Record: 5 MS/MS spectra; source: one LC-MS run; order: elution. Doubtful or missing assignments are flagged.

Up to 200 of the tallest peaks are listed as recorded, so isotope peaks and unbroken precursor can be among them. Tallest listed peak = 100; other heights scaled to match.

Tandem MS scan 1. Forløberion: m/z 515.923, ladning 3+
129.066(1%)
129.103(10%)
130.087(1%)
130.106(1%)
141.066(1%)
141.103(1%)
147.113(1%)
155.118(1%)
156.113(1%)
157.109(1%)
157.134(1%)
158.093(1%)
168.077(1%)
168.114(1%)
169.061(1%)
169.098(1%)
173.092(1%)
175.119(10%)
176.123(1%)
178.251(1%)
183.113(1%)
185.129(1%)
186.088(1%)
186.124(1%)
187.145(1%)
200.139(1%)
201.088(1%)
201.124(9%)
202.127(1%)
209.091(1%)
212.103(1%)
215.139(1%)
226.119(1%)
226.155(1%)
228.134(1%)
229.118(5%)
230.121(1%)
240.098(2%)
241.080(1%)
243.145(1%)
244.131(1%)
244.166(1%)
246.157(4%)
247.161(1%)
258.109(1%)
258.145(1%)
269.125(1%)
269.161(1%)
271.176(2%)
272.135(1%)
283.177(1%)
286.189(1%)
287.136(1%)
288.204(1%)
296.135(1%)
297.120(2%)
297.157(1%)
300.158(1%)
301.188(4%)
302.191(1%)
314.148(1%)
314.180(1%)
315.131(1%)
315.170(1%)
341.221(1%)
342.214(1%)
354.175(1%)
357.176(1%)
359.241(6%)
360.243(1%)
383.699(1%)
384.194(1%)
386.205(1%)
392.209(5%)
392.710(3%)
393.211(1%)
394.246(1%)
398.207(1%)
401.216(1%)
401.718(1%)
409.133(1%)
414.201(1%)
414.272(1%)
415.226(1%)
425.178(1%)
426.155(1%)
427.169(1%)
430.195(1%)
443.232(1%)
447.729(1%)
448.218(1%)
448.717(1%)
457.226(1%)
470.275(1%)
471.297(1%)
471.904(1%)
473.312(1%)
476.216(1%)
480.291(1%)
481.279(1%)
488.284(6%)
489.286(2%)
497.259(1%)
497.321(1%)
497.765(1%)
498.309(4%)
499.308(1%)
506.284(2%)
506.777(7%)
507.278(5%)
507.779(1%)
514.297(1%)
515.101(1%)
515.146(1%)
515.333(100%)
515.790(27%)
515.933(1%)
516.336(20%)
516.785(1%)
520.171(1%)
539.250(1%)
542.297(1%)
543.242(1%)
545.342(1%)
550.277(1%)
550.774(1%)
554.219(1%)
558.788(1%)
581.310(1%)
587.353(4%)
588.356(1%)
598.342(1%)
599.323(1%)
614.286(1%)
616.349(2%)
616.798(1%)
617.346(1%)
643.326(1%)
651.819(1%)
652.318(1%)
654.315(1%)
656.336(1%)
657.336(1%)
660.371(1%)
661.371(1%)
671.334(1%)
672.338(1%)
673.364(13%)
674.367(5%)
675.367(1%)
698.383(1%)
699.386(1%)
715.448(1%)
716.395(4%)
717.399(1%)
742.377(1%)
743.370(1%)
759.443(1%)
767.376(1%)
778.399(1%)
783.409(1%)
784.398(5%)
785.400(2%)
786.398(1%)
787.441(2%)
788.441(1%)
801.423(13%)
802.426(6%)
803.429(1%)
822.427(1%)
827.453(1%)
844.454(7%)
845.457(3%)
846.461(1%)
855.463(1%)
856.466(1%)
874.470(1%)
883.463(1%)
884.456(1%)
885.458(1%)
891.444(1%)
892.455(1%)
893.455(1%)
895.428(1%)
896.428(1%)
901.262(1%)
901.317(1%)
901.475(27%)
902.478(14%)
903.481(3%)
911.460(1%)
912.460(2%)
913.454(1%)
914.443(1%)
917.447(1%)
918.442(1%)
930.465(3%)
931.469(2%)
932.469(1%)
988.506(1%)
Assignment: DKADQNDVDRIEK
Assignment confidence: fairly high
Mods: none | Formula: C62H104N20O26 | Observed mass: 1544.747 Da
Fragment matches:
y1-H2O	129.103
y1-NH3	130.087
y1-H2O 13C	130.106
y1	147.113
b2-H2O	226.119
b2	244.131
y2-H2O	258.145
b3-H2O	297.157
b3	315.170
b4	430.195
y4	545.342
y9-NH3(2+)	550.277
y9-NH3(2+) 13C	550.774
y9(2+)	558.788
y11(2+)	651.819
y11(2+) 13C	652.318
y5	660.371
y5 13C	661.371
y6	759.443
y7	874.470
y8	988.506
Further peaks fit a co-eluting peptide: VEQGQELAR (2+, m/z 515.27): y1 175.119, b2 229.118, y2 246.157, b3 357.176, y3 359.241, b4 414.201, y4 488.284, y6 673.364, y7 801.423, y8 930.465

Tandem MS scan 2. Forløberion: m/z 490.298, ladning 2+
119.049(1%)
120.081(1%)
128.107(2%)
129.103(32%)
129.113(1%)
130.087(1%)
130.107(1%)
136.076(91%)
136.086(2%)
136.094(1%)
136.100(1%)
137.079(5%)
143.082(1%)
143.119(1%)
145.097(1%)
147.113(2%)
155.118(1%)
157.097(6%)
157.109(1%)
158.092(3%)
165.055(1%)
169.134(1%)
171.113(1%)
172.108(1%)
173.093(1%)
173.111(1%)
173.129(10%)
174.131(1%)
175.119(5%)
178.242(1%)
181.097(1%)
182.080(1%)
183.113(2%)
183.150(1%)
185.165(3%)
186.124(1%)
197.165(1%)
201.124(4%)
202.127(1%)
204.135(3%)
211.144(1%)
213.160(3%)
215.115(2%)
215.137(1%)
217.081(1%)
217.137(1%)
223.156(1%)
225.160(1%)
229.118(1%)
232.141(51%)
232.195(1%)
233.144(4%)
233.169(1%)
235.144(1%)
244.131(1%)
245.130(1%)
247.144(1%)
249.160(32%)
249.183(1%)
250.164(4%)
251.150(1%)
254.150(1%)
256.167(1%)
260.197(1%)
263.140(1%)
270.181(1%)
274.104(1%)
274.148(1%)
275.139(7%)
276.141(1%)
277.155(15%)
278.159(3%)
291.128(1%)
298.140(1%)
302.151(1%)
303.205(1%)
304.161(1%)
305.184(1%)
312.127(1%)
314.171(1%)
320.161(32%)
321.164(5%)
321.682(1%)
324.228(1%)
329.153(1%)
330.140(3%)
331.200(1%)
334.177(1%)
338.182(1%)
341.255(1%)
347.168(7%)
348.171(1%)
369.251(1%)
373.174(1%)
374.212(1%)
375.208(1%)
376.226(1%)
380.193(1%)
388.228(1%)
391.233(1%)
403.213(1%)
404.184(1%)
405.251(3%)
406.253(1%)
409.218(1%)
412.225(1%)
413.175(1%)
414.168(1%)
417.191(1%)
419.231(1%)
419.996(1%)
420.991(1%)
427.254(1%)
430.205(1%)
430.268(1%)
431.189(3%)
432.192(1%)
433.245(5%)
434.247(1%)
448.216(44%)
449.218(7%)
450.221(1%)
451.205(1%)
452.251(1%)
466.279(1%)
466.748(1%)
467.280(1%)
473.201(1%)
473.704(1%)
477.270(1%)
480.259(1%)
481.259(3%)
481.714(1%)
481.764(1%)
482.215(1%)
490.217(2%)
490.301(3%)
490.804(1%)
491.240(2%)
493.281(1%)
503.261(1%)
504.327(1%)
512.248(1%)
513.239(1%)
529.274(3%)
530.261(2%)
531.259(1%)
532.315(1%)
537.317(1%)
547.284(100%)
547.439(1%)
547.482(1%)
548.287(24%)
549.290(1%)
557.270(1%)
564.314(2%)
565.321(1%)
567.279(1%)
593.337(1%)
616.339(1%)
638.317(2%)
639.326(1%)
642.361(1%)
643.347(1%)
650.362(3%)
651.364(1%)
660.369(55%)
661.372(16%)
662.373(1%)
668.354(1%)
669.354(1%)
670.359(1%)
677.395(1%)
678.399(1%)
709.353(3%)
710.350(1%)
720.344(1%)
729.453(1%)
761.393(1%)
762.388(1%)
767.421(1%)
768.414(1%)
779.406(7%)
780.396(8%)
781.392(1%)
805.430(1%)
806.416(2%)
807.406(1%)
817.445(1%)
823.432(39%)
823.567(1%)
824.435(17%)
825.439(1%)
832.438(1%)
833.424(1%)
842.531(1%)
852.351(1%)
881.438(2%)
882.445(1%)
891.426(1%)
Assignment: HLEIALVGK
Assignment confidence: fairly high
Mods: none | Formula: C45H78N12O12 | Observed mass: 978.581 Da
Fragment matches:
y1-H2O	129.103
y1-NH3	130.087
y1-H2O 13C	130.107
y1	147.113
y2-H2O	186.124
y2	204.135
a2	223.156
b4(2+)	247.144
b2	251.150
y3	303.205
b3	380.193
precursor(2+)	490.301
precursor(2+) 13C	490.804
b4	493.281
b5	564.314
b5 13C	565.321
b6	677.395
b6 13C	678.399
y7	729.453
y8	842.531
Further peaks fit a co-eluting peptide: GVYLVTDGR (2+, m/z 490.26): b2 157.097, y1 175.119, y2 232.141, b3 320.161, y3 347.168, b4 433.245, y4 448.216, b5 532.315, y5 547.284, y6 660.369, y7 823.432

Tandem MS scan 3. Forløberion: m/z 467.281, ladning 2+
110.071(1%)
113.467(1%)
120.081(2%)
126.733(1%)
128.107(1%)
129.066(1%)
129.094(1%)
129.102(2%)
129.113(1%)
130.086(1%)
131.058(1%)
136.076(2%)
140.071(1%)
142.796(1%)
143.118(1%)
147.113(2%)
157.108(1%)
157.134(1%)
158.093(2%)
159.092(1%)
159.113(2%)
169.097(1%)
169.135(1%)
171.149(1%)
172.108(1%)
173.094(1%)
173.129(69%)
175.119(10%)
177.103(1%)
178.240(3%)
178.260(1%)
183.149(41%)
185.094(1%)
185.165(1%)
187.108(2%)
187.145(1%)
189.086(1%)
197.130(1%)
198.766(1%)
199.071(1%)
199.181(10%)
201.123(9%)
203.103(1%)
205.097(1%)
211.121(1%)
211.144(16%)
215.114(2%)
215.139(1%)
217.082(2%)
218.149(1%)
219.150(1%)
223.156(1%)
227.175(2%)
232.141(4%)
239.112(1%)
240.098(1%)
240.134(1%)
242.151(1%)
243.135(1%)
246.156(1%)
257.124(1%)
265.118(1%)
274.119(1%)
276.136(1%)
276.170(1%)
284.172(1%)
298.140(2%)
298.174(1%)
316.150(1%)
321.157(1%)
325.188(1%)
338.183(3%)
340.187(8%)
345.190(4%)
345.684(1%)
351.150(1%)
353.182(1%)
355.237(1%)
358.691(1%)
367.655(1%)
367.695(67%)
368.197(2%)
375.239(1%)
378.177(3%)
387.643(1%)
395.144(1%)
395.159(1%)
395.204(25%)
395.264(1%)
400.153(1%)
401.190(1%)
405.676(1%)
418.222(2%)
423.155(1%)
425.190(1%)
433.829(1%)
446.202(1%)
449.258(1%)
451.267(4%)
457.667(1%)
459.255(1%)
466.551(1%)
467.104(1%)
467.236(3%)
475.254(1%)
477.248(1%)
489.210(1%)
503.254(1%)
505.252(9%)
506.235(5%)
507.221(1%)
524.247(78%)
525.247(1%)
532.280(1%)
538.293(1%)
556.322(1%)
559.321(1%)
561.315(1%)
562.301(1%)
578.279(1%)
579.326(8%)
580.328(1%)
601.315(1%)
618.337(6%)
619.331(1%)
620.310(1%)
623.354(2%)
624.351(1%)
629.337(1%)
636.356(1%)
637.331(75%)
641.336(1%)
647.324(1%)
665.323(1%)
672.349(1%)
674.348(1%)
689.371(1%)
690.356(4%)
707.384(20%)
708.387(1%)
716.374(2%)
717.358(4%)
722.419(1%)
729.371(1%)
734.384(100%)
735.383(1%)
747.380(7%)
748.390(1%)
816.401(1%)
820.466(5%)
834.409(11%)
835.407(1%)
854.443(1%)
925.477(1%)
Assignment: ILLAQGYR
Assignment confidence: medium
Next best: LLQQLYR, very low
More than one peptide fits the precursor and some of the fragments.
Observed mass: 932.547 Da
Fragment matches for the leading candidate:
R immonium	129.113
Y immonium	136.076
y1-H2O	157.108
y1-NH3	158.093
y1	175.119
a2	199.181
b2	227.175
y2-NH3	321.157
y2	338.183
y6-NH3(2+)	345.684
y3-NH3	378.177
y3	395.204
y4-H2O	505.252
y4-NH3	506.235
y6-NH3	690.356
y6	707.384
y6 13C	708.387
y7	820.466

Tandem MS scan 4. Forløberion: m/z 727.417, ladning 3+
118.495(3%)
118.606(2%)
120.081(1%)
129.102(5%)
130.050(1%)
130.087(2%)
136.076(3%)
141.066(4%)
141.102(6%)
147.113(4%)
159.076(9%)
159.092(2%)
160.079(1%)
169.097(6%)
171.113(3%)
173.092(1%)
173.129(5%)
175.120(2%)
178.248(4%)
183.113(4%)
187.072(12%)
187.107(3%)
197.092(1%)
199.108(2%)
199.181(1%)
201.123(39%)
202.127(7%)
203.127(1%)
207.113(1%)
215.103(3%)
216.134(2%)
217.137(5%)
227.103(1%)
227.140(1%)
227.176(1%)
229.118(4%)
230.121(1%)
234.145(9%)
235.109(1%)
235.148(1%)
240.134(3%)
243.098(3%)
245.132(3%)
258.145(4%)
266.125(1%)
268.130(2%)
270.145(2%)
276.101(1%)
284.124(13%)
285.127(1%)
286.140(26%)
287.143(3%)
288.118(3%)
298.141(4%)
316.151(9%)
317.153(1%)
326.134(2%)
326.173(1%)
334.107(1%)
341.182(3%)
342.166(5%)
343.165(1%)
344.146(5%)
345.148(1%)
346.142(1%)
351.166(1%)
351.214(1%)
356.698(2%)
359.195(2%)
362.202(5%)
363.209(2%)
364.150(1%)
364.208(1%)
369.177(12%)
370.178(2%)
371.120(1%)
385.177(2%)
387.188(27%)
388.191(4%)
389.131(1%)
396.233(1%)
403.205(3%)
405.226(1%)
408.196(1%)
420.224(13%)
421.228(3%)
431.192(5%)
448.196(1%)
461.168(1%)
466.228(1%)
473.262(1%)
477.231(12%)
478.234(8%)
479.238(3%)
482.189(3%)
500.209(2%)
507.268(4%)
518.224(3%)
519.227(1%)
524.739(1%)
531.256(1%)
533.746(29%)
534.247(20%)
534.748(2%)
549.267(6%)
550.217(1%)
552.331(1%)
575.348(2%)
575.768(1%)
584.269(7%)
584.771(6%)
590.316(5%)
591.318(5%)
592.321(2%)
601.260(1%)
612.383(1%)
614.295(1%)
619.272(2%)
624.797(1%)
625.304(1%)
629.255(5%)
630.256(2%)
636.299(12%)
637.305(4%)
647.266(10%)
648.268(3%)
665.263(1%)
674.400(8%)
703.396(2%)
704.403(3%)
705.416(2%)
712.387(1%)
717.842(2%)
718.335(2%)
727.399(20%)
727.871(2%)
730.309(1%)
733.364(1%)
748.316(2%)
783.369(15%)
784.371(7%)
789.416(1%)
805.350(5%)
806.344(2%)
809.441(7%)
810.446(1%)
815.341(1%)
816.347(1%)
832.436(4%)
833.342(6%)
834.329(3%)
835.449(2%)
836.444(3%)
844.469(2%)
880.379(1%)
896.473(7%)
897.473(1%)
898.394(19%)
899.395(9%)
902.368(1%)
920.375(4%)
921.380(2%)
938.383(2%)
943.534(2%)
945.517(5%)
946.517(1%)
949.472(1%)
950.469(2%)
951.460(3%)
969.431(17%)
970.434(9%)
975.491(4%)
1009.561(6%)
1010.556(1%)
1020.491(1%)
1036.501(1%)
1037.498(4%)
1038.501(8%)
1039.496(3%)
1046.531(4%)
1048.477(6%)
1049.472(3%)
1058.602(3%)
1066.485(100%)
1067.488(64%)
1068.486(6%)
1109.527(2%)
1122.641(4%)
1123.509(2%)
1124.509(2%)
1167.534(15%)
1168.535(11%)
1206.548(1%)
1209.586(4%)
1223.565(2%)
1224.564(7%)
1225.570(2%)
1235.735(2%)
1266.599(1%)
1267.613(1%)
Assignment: VAAHQPEVIIIISPHGPVFR
Assignment confidence: fairly high
Mods: none | Formula: C102H162N28O25 | Observed mass: 2179.229 Da
Fragment matches:
F immonium	120.081
b2	171.113
y1	175.120
b5-H2O(2+)	245.132
y6(2+)	356.698
y7(2+)	405.226
b9(2+)	473.262
b5	507.268
y6	712.387
b7	733.364
y7	809.441
y7 13C	810.446
b8	832.436
y8	896.473
y8 13C	897.473
b9	945.517
b9 13C	946.517
y9	1009.561
y9 13C	1010.556
b10	1058.602
y10	1122.641
y11	1235.735
Further peaks fit a co-eluting peptide: DLDASDMLIDGASK (2+, m/z 725.84): y1 147.113, b2 229.118, y2 234.145, b3 344.146, y4 362.202, y5 477.231, y6 590.316, y7 703.396, y9 949.472, y10 1036.501

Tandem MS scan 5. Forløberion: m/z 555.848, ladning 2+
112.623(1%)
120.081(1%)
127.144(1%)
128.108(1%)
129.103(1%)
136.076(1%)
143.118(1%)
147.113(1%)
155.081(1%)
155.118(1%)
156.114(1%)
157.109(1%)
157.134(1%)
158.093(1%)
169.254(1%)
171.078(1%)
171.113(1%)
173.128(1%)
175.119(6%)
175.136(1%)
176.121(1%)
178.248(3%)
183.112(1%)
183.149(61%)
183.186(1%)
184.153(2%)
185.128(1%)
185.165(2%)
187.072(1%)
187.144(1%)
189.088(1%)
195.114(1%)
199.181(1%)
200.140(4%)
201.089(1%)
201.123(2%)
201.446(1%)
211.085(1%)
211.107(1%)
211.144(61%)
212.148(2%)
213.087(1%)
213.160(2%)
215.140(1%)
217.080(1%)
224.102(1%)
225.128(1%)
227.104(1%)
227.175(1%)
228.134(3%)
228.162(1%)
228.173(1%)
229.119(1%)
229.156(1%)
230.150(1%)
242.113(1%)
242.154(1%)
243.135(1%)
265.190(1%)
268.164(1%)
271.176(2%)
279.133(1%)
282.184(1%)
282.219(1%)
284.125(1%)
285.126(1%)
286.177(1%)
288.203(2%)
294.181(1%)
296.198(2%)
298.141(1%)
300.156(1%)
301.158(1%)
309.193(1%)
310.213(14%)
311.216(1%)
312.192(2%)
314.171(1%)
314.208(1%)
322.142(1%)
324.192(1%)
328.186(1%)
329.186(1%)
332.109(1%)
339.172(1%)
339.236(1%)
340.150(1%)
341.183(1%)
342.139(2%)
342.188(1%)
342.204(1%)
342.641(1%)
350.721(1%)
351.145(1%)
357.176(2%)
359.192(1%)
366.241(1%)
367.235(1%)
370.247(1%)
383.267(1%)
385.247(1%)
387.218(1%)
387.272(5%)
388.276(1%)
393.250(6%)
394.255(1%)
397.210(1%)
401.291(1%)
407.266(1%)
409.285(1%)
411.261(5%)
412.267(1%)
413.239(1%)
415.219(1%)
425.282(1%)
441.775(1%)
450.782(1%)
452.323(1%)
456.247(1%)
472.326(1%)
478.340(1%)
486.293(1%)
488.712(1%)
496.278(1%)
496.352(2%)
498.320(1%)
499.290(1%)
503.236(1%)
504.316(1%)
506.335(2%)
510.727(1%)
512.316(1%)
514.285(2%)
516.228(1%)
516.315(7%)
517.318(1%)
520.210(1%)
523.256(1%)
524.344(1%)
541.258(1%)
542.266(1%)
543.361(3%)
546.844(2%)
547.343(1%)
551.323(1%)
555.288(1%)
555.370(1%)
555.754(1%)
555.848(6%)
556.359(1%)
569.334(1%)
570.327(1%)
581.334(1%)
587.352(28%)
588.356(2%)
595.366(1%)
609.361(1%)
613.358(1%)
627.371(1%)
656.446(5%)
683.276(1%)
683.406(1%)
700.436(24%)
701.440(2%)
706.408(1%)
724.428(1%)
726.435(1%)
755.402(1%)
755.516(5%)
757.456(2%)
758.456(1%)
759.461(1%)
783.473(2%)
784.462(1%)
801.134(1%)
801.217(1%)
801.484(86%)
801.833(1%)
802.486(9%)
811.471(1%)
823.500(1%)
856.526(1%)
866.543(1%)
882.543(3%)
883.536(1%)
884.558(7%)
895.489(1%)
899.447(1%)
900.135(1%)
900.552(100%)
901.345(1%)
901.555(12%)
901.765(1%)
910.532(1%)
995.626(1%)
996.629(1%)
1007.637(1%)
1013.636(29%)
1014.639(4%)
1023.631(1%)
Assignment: PLVTLAEVLR
Assignment confidence: high
Mods: none | Formula: C51H91N13O14 | Observed mass: 1109.681 Da
Fragment matches:
y1-H2O	157.109
int. LA-CO	157.134
y1-NH3	158.093
int. VT-CO	173.128
y1	175.119
y1 13C	176.121
int. VT-H2O	183.112
a2	183.149
a2 13C	184.153
int. LA	185.128
int. LV-CO	185.165
int. TL-CO	187.144
int. AE	201.089
int. VT	201.123
int. EV-H2O	211.107
b2	211.144
b2 13C	212.148
int. LV	213.160
int. TL	215.140
int. EV	229.119
int. TLA-H2O	268.164
y2-NH3	271.176
a3	282.219
int. TLA	286.177
y2	288.203
y5(2+)	294.181
int. LVT-H2O	296.198
int. AEV	300.156
int. AEV 13C	301.158
b3	310.213
b3 13C	311.216
int. LAE	314.171
int. LVT	314.208
y6-NH3(2+)	342.204
y6(2+)	350.721
y3-NH3	370.247
a4	383.267
int. VTLA	385.247
y3	387.272
y3 13C	388.276
b4-H2O	393.250
b4-H2O 13C	394.255
b4	411.261
b4 13C	412.267
int. LAEV	413.239
int. TLAE	415.219
y8-H2O(2+)	441.775
y8(2+)	450.782
a5	496.352
y9-H2O(2+)	498.320
y4-NH3	499.290
b5-H2O	506.335
y4	516.315
y4 13C	517.318
b5	524.344
precursor-H2O(2+)	546.844
precursor-H2O(2+) 13C	547.343
precursor(2+)	555.848
y5-NH3	570.327
y5	587.352
y5 13C	588.356
y6-NH3	683.406
y6	700.436
y6 13C	701.440
b7-H2O	706.408
b7	724.428
y7-H2O	783.473
y7-NH3	784.462
y7	801.484
y7 13C	802.486
b8	823.500
y8-H2O	882.543
y8	900.552
y8 13C	901.555
y9-H2O	995.626
y9-H2O 13C	996.629
y9	1013.636
y9 13C	1014.639
Further peaks fit a co-eluting peptide: NLEVIAAIIR (2+, m/z 556.35): b2 228.134, b3 357.176, y3 401.291, b4 456.247, y4 472.326, y5 543.361, b5 569.334, y6 656.446, y7 755.516, y8 884.558

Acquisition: Source species: Moorella thermoacetica ATCC 39073. Recorded for this sample: strain: ATCC 39073. The proteins were cleaved with trypsin. Recorded with HCD fragmentation (instrument: Orbitrap Fusion Lumos).